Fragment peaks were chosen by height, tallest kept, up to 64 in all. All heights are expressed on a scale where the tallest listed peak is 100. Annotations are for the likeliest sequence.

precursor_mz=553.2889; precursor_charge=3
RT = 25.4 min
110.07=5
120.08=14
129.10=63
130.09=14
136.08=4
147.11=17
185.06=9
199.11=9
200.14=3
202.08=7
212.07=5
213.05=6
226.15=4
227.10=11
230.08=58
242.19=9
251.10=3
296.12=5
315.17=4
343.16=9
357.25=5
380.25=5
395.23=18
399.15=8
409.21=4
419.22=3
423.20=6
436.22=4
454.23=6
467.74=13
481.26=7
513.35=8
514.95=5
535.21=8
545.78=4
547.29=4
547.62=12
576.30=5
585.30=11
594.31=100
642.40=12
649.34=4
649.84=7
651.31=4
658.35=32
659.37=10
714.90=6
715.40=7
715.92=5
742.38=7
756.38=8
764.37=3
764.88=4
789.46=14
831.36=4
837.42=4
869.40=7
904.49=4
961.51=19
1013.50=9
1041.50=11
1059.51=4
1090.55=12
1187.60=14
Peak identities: 147.11 y1, 357.25 y3, 513.35 y4, 642.40 y5, 789.46 y6, 395.23 y6++, 904.49 y7, 961.51 y8, 481.26 y8++, 1090.55 y9, 545.78 y9++, 1187.60 y10, 594.31 y10++, 658.35 y11++, 714.90 y12++, 514.95 y13+++, 230.08 b2, 343.16 b3, 869.40 b8, 651.31 b11++, 756.38 b13++, 129.10 y1-H2O, 130.09 y1-NH3, 242.19 y2-H2O, 585.30 y10-H2O++, 649.34 y11-H2O++, 649.84 y11-NH3++, 212.07 b2-H2O, 213.05 b2-NH3, 454.23 b4-NH3, 202.08 a2, 315.17 a3, 547.29 precursor-H2O+++, 547.62 precursor-NH3+++, 199.11 int(PE-CO), 226.15 int(KP), 227.10 int(PE), 399.15 int(PEGD), 120.08 imm. F, 715.40 y12++ isotope
Matches:
* DNLKPEGDFERPIK (99%)
Elemental formula: C73H116N20O24
Monoisotopic mass: 1656.8471 Da
Share of listed intensity explained: 80%
Backbone bonds with an ion: 12 of 13
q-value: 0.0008
Measured neutral mass: 1656.845 Da

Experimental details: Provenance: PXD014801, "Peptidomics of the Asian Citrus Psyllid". The sample comes from Diaphorina citri. The peptides were analyzed without enzymatic digestion. The mass spectrometer was Orbitrap Fusion Lumos.